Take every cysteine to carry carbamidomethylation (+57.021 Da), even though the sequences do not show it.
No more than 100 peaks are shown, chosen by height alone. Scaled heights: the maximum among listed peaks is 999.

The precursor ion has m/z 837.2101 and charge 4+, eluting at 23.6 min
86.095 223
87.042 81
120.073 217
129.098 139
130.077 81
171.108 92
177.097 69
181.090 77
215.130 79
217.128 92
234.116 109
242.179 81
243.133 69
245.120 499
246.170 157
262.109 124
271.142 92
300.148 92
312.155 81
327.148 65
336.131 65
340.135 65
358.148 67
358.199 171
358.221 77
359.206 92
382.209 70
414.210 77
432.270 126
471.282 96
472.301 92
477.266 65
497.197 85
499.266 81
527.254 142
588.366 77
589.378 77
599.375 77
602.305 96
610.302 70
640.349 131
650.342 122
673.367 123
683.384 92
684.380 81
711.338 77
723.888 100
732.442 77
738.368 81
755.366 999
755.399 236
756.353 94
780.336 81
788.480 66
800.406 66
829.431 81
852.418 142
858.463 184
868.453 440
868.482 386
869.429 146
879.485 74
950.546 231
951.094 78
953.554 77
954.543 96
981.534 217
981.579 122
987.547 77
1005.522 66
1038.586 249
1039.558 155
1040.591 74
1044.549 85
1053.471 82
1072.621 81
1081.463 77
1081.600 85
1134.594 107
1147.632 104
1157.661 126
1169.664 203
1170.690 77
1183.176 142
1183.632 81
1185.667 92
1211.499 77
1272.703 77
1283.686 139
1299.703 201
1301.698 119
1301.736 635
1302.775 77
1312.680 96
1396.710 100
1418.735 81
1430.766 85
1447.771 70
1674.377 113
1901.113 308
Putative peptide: NRANALDLIGFNFPFIIKPNSAGSSLGVSVVK - 0.90
Molecular formula: C153H245N41O43; Calculated monoisotopic mass: 3344.8245 Da; Intensity explained: 26%; Bonds covered: 11 of 31; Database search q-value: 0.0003; Protein match: D-alanine--D-alanine ligase (ddl, A0AB37V203); Position in protein: 154-185; Organism: Helicobacter pylori
Peak annotations:
588.366 y6
788.480 y8
1301.698 y14
477.266 y15+++
950.546 y19++
640.349 b6
755.366 b7
868.453 b8
981.534 b9
1038.586 b10
1299.703 b12
650.342 b12++
723.888 b13++
1072.621 y12-H2O
1283.686 y14-H2O
86.095 imm. L/I

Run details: Digested with trypsin.